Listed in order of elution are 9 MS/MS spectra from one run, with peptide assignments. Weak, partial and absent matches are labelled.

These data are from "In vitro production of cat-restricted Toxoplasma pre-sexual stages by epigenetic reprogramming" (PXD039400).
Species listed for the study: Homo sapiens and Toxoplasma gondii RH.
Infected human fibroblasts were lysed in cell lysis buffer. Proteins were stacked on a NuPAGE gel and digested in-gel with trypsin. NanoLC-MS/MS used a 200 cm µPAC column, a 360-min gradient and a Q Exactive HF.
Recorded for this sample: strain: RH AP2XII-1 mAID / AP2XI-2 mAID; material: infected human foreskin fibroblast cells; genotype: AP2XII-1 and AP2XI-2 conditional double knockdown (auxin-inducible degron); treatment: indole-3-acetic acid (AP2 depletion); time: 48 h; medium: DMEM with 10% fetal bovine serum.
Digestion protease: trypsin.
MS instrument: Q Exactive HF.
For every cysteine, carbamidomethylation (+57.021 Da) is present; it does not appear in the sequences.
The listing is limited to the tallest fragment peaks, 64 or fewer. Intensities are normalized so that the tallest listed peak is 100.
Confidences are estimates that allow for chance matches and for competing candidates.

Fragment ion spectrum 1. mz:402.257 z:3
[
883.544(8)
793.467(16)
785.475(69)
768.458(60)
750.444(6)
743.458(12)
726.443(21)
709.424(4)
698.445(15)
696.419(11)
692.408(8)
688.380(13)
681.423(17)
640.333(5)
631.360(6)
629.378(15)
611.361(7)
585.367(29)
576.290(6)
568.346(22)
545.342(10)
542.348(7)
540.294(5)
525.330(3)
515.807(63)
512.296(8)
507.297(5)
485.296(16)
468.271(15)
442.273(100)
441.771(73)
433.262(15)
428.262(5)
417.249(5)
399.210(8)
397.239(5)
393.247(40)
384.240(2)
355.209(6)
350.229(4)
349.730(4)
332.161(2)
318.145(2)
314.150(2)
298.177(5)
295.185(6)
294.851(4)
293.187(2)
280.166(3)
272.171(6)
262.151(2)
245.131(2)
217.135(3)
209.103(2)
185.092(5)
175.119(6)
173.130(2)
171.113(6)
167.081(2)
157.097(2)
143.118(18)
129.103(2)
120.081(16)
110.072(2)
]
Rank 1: GLLKPALIHSR (85%); else something unlisted (15%)
Modified residues: none
Elemental formula: C55H97N17O13
Explained intensity: 10%
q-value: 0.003
Explained peaks:
143.118  a(2)
793.467  y(7)
696.419  y(6)
512.296  y(4)
399.210  y(3)
171.113  b(2)
175.119  y(1)
397.239  y(7)^2+
110.072  immonium H
262.151  y(2)

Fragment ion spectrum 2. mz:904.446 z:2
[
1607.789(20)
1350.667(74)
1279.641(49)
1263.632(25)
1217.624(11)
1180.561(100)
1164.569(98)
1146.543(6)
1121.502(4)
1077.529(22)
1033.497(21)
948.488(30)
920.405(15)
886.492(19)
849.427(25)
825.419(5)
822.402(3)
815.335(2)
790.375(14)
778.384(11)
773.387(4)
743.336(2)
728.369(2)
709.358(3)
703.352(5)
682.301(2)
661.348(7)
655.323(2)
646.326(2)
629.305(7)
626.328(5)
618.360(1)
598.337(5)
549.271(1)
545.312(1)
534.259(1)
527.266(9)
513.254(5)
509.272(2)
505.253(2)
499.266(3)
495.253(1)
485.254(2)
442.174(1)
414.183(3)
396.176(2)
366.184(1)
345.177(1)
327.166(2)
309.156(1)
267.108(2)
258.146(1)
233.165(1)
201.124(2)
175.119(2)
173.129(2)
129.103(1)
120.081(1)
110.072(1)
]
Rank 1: LFEHVFIEEQSQSGR picked at isotope +2 (80%); else something unlisted (20%)
Explained peaks:
1180.561  y(10)
1279.641  y(11)
1033.497  y(9)
886.492  b(7)
920.405  y(8)
527.266  b(4)
598.337  a(5)
626.328  b(5)
773.387  b(6)
499.266  b(8)-18^2+
175.119  y(1)
534.259  y(5)
120.081  immonium F
233.165  a(2)
110.072  immonium H

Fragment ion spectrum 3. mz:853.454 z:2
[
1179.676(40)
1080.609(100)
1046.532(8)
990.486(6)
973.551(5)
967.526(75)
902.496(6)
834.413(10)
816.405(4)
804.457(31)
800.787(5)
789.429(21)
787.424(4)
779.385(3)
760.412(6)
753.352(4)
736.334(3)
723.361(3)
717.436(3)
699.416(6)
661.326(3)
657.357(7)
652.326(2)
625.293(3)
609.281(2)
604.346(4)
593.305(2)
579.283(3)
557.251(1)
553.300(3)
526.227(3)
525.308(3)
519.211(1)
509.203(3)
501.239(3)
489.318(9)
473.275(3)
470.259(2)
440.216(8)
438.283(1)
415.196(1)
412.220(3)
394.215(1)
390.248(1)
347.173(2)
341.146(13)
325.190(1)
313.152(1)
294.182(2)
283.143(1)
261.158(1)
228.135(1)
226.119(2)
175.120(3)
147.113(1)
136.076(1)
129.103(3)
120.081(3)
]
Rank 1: ANPDQVLYSLDVSKR picked at isotope +1 (99%)
Modified residues: none
Elemental formula: C74H121N21O25
Explained intensity: 70%
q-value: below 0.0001
Protein's organism: Toxoplasma gondii
Explained peaks:
1080.609  y(9)
967.526  y(8)
1179.676  y(10)
804.457  y(7)
341.146  int. PDQ
489.318  y(4)
440.216  int. PDQV
699.416  y(6)-18
760.412  y(13)^2+
604.346  y(5)
717.436  y(6)
175.120  y(1)
625.293  b(6)
526.227  b(5)
509.203  b(5)-17
553.300  int. PDQVL
136.076  immonium Y
283.143  b(3)
228.135  int. QV
390.248  y(3)
394.215  y(7)-17^2+

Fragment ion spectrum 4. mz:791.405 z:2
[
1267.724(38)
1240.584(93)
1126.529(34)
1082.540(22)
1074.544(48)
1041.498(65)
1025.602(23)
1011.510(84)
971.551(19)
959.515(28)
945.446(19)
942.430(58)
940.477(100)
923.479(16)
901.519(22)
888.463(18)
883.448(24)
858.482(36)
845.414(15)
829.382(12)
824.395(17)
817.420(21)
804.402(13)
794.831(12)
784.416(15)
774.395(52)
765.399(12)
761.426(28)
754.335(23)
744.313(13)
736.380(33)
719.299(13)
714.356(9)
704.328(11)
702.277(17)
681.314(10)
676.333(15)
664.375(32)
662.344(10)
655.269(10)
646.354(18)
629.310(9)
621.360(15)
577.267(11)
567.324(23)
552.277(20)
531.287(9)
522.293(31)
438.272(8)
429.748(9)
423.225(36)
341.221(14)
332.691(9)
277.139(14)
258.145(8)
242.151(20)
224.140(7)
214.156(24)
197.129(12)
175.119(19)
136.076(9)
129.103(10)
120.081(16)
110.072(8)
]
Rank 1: QLVNDAGFDVVFEK picked at isotope +1 (99%)
Modified residues: none
Elemental formula: C72H109N17O23
Explained intensity: 49%
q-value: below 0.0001
Explained peaks:
940.477  y(8)
1240.584  y(11)
1011.510  y(9)
1041.498  b(10)-18
942.430  b(9)-18
423.225  y(3)
1126.529  y(10)
736.380  y(6)
522.293  y(4)
883.448  y(7)
214.156  a(2)
817.420  a(8)
242.151  b(2)
552.277  b(5)-18
120.081  immonium F
621.360  y(5)
845.414  b(8)
341.221  b(3)
681.314  b(7)-17
129.103  y(1)-18
258.145  y(2)-18
224.140  b(2)-18

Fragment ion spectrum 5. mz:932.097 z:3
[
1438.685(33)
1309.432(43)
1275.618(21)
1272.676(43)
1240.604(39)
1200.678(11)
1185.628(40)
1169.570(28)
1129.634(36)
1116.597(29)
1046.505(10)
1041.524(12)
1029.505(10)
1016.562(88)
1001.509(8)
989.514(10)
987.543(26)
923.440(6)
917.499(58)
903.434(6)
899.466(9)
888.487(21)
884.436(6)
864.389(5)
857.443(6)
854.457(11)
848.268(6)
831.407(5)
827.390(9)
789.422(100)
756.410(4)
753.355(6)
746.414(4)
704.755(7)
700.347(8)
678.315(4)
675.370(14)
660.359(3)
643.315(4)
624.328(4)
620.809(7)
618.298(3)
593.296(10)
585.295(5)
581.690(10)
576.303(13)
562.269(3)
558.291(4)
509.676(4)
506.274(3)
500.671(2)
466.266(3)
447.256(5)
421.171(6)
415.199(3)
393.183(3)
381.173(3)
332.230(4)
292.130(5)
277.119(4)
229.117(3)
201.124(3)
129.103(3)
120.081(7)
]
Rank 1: SPEDDSGCCTAEVLGVEVVPVSMLDK picked at isotope +1 (90%)
Modified residues: only the fixed ones
Elemental formula: C115H189N29O45S3
Explained intensity: 32%
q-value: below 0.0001
Protein's organism: Toxoplasma gondii
Explained peaks:
789.422  y(7)
1309.432  b(12)
1272.676  y(12)
1116.597  y(10)
987.543  y(9)
888.487  y(8)
593.296  y(5)
848.268  b(8)
643.315  int. PVSMLD
415.199  int. PVSM
129.103  y(1)-18
506.274  y(4)

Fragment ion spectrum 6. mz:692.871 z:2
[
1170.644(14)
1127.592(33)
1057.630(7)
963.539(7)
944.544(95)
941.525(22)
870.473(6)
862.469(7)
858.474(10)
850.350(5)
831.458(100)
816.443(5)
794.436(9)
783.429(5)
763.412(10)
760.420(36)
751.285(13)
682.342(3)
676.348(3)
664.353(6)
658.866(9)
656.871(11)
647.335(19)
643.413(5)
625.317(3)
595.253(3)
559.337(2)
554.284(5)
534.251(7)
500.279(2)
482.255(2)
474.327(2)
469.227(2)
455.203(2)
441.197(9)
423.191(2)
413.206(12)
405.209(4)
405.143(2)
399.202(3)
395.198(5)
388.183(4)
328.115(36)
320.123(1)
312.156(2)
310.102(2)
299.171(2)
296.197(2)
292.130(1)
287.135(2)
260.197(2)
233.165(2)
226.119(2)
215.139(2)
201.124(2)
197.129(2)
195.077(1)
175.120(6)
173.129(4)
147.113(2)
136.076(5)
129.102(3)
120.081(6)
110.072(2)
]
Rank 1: (+26.02)-EGDILALLETER (90%)
Modified residues: an acetaldehyde adduct on the N-terminus
Explained intensity: 58%
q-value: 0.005
Explained peaks:
831.458  y(7)
944.544  y(8)
328.115  b(3)
760.420  y(6)
647.335  y(5)
413.206  a(4)
441.197  b(4)
1057.630  y(9)
534.251  y(4)
175.120  y(1)
554.284  b(5)
405.209  y(3)
388.183  y(3)-17
625.317  b(6)
423.191  b(4)-18
310.102  b(3)-18
287.135  y(2)-17
195.077  b(2)-18

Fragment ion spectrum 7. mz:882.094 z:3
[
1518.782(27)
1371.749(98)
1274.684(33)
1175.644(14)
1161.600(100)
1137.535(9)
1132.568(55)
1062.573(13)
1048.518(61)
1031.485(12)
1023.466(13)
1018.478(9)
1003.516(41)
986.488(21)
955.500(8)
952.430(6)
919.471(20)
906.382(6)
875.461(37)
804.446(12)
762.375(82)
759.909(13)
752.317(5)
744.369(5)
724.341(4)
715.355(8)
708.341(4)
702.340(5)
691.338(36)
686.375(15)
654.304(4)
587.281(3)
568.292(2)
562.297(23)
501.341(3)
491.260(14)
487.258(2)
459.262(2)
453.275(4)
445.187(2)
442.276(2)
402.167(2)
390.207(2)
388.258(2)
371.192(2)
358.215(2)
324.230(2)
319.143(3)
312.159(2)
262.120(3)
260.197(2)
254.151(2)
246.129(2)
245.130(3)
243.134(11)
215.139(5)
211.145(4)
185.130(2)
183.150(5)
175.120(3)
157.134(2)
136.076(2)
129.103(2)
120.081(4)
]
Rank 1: AISYGSTDIDLTCIEQLAEASQTR picked at isotope +2 (90%)
Modified residues: only the fixed ones
Elemental formula: C110H180N30O43S
Explained intensity: 38%
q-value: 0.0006
Protein's organism: Toxoplasma gondii
Explained peaks:
762.375  y(7)
1132.568  y(10)
1003.516  y(9)
875.461  y(8)
691.338  y(6)
562.297  y(5)
986.488  y(9)-17
491.260  y(4)
1023.466  b(10)
744.369  y(7)-18
175.120  y(1)
254.151  b(3)-18
136.076  immonium Y
246.129  y(4)^2+
157.134  a(2)
371.192  int. IEQ
185.130  b(2)

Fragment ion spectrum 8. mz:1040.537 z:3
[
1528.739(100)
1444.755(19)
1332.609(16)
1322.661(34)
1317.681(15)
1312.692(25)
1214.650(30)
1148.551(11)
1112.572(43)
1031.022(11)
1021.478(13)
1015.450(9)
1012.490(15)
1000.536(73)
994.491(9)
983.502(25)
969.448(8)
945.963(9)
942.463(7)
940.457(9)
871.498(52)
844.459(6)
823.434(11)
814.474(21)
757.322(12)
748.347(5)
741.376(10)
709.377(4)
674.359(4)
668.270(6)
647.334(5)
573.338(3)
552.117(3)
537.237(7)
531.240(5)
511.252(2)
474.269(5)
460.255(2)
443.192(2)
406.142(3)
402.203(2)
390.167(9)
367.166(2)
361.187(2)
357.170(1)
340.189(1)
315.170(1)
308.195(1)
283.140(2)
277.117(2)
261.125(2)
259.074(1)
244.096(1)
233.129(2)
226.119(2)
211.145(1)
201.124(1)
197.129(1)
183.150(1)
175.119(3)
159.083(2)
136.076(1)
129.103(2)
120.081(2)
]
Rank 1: GSSSSGLTAAVIKDPATMETTLEGGALVLADR picked at isotope +1 (90%)
Modified residues: none
Elemental formula: C131H224N36O49S
Explained intensity: 35%
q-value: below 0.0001
Protein's organism: Toxoplasma gondii
Explained peaks:
1000.536  y(10)
871.498  y(9)
1214.650  y(12)
983.502  y(10)-17
814.474  y(8)
1444.755  y(14)
994.491  b(21)-18^2+
748.347  b(9)
474.269  y(4)
573.338  y(5)
175.119  y(1)
361.187  y(3)

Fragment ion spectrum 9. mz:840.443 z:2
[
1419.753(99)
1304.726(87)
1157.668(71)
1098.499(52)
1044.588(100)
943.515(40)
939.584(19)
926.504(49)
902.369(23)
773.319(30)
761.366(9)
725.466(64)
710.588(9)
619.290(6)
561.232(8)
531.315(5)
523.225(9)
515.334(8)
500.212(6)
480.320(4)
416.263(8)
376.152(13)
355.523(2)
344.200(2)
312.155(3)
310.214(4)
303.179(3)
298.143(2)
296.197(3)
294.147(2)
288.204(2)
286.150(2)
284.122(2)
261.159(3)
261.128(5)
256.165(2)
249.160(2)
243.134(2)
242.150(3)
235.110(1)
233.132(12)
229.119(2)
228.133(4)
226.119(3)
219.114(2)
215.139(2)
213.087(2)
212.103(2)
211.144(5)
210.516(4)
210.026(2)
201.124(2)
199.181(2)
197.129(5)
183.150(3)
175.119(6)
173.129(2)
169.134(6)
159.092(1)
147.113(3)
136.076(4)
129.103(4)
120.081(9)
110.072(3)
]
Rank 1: M(+15.99)IDFLTW(+31.99)PLVLQR (90%)
Modified residues: oxidation on M1 and dioxidation on W7
Elemental formula: C78H122N18O21S
Explained intensity: 68%
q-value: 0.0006
Protein's organism: Toxoplasma gondii
Explained peaks:
1044.588  y(8)
1419.753  y(11)
1304.726  y(10)
1157.668  y(9)
725.466  y(6)
926.504  y(7)-17
376.152  b(3)
233.132  a(2)
120.081  immonium F
523.225  b(4)
416.263  y(3)
515.334  y(4)
175.119  y(1)
211.144  int. PL
261.128  b(2)
197.129  b(2)-64
310.214  int. PLV
312.155  b(3)-64
183.150  int. PL-28
242.150  int. LQ
303.179  y(2)
261.159  int. FL
201.124  int. ID-28
229.119  int. ID
215.139  int. LT
286.150  y(2)-17
159.092  immonium W